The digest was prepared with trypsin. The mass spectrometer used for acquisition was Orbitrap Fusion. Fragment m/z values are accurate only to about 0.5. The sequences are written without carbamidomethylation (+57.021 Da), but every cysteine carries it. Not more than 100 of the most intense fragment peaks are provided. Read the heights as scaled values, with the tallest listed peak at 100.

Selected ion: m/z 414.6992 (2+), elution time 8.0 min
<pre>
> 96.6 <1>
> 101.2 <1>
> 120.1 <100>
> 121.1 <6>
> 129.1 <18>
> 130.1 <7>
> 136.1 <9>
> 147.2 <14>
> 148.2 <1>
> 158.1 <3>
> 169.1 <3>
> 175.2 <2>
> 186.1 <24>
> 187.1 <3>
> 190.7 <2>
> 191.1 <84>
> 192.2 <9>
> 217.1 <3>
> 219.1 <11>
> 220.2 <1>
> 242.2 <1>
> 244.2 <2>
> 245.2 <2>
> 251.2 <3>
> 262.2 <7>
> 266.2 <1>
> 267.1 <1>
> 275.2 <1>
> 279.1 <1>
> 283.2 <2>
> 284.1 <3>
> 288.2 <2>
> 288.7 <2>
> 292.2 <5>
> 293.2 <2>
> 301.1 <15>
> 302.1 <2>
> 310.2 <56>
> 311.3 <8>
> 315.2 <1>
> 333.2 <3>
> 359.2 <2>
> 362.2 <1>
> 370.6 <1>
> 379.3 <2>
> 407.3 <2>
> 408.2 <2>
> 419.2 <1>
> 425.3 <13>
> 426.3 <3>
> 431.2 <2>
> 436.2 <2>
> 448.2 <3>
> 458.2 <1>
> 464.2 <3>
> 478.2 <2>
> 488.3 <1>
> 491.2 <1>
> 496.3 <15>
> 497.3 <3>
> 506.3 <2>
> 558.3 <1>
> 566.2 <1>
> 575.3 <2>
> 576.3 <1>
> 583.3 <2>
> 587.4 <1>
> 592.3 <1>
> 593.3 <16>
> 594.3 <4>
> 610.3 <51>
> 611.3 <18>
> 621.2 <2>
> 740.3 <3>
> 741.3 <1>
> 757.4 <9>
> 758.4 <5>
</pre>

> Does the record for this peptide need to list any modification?
No modification to report.

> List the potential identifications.
- AFNADYK (99%)

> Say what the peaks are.
- 120.1: Imm-F
- 129.1: y1-H2O
- 136.1: Imm-Y
- 147.2: y1
- 191.1: a2
- 219.1: b2
- 292.2: y2-H2O
- 310.2: y2
- 333.2: b3
- 379.3: y6 2+
- 425.3: y3
- 426.3: y3 isotope
- 496.3: y4
- 497.3: y4 isotope
- 593.3: y5-NH3
- 594.3: y5-NH3 isotope
- 610.3: y5
- 611.3: y5 isotope
- 740.3: y6-NH3
- 741.3: y6-NH3 isotope
- 757.4: y6
- 758.4: y6 isotope

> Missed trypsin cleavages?
No.

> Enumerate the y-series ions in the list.
y1, y2, y3, y4, y5 and y6.